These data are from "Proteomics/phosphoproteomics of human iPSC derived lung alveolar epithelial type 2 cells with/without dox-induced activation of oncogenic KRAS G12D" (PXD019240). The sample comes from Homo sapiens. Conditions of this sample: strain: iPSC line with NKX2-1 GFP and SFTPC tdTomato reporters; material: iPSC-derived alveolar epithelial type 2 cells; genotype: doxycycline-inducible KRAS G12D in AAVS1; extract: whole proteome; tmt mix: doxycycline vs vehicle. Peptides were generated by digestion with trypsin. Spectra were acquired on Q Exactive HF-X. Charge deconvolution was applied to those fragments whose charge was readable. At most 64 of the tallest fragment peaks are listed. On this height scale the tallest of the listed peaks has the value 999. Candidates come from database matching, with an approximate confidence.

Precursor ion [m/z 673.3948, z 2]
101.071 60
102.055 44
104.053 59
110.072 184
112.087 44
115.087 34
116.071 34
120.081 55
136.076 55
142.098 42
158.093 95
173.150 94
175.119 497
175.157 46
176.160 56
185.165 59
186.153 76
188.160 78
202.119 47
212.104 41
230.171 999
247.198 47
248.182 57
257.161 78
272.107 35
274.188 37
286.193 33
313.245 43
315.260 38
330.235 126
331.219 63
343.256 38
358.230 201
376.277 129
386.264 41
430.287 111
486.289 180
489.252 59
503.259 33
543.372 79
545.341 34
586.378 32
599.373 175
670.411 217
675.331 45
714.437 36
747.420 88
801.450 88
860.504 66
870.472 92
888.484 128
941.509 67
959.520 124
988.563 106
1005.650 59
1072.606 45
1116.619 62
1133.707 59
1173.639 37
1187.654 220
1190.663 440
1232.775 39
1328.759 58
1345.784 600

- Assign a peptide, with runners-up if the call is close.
  (+229.16)-QQIAMSAIVR
Confidence: 0.99

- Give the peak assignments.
  - 230.171: whole tag
- 1345.784: prec
- 175.119: y1
- 670.411: b4
- 358.230: b1
- 486.289: b2
- 599.373: b3
- 888.484: b6
- 330.235: a1
- 959.520: b7
- 988.563: y9
- 158.093: y1-17
- 870.472: b6-18
- 747.420: y7
- 801.450: b5
- 257.161: y2-17
- 941.509: b7-18
- 860.504: y8
- 101.071: immonium Q
- 104.053: immonium M
- 1072.606: b8
- 112.087: immonium R-17
- 274.188: y2
- 545.341: y5

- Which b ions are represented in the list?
  b1, b2, b3, b4, b5, b6, b7 and b8.

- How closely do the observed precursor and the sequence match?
  Theory gives m/z 673.3948; the error is then 0.0 ppm.

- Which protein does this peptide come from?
  Citron Rho-interacting kinase (CIT, O14578), residues 1312 to 1321.

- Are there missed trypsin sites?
  Count: 0.